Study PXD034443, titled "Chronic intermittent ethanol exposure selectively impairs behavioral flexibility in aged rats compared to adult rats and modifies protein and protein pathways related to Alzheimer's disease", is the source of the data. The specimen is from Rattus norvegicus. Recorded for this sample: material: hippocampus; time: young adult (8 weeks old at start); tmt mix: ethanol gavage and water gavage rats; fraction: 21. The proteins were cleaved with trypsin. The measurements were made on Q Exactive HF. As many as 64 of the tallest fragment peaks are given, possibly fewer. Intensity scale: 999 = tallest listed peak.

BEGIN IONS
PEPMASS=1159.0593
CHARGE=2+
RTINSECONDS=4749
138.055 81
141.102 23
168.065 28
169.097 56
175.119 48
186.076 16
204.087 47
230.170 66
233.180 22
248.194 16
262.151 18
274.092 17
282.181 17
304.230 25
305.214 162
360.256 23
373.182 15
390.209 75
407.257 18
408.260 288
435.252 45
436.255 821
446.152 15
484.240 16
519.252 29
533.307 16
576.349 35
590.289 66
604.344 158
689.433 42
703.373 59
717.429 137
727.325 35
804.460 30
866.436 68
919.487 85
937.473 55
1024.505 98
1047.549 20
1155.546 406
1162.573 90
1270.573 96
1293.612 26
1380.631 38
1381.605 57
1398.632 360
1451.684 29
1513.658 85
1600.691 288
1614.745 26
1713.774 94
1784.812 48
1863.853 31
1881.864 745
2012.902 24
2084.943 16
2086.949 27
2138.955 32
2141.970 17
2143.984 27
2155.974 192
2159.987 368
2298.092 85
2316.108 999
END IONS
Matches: {"[TMTpro]-MPAISDQDMSAYLAEQSR": "99%"}
Modifications: a TMTpro tag on the N-terminus; Matched intensity: 68%; Cleavages seen: 17 of 17; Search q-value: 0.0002; Species: Rattus norvegicus; Stretches of unproven order: none
Interpreted peaks: int PA-CO (141.102) | int PA (169.097) | y1 (175.119) | y2 (262.151) | int PAI (282.181) | tag ion (305.214) | y3-NH3 (373.182) | y3 (390.209) | a1 (408.260) | b1 (436.255) | int SDQD (446.152) | int PAISD (484.240) | y4 (519.252) | b2 (533.307) | a3 (576.349) | y5 (590.289) | b3 (604.344) | a4 (689.433) | y6 (703.373) | b4 (717.429) | b5 (804.460) | y7 (866.436) | b6 (919.487) | y8 (937.473) | y9 (1024.505) | b7 (1047.549) | y10 (1155.546) | b8 (1162.573) | y11 (1270.573) | b9 (1293.612) | y12-NH3 (1381.605) | y12 (1398.632) | b11 (1451.684) | y13 (1513.658) | y14 (1600.691) | b12 (1614.745) | y15 (1713.774) | y16 (1784.812) | y17-H2O (1863.853) | y17 (1881.864)